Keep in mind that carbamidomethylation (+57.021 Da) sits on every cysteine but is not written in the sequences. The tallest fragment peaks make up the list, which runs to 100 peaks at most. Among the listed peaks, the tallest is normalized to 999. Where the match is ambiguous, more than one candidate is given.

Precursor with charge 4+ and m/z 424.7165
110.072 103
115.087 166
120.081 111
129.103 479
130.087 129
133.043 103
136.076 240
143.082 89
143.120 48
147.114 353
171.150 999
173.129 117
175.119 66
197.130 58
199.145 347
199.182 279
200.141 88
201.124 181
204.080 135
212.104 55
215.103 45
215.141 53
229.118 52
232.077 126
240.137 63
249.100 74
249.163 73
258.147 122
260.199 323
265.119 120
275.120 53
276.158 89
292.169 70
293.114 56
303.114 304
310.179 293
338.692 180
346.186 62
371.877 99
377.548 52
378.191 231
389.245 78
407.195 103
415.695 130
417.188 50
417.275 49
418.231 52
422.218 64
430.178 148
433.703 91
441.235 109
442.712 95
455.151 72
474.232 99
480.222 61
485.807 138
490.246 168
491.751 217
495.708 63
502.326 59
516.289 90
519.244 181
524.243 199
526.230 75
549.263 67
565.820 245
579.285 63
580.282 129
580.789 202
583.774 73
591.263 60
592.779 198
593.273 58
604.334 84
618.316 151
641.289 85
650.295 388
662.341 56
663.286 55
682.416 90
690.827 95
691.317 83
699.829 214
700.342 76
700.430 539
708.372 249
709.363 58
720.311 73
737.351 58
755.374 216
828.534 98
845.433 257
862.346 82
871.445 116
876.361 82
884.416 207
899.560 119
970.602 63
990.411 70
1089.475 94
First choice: VVVVDSDHHGNINYK - almost certain
Modifications: none | Elemental formula: C74H114N22O24 | Precursor error: -0.4 ppm | Protein match: Glycine cleavage system P protein (gldc-1, Q21962) | Measured neutral mass: 1694.837 Da | Order not fixed by the main ion series: G10-N11, I12-N13
Peak assignments: 147.11 -> y1, 310.18 -> y2, 708.37 -> y6, 845.43 -> y7, 491.75 -> y8++, 549.26 -> y9++, 592.78 -> y10++, 650.30 -> y11++, 699.83 -> y12++, 199.15 -> b2, 580.28 -> b11++, 129.10 -> y1-H2O, 130.09 -> y1-NH3, 292.17 -> y2-H2O, 407.20 -> y3-NH3, 583.77 -> y10-H2O++, 641.29 -> y11-H2O++, 690.83 -> y12-H2O++, 691.32 -> y12-NH3++, 171.15 -> a2, 422.22 -> internal-HGNI, 110.07 -> imm. H, 136.08 -> imm. Y
Likely interfering peptide: AACAAKPTLEIK (3+), giving 143.08 -> b2, 260.20 -> y2, 303.11 -> b3, 389.25 -> y3, 502.33 -> y4, 700.43 -> y6, 899.56 -> y8, 970.60 -> y9

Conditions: The sample was sourced from Caenorhabditis elegans. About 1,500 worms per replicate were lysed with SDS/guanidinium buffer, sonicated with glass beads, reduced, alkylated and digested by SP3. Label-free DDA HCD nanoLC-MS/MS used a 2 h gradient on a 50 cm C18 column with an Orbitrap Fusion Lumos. Sample conditions: material: whole body; genotype: wild type; treatment: Pseudomonas lurida MYb11; time: 12 h post L4 (young adult); medium: peptone-free medium plates. The protease here was trypsin. Precursors were fragmented using HCD; instrument: Orbitrap Fusion Lumos.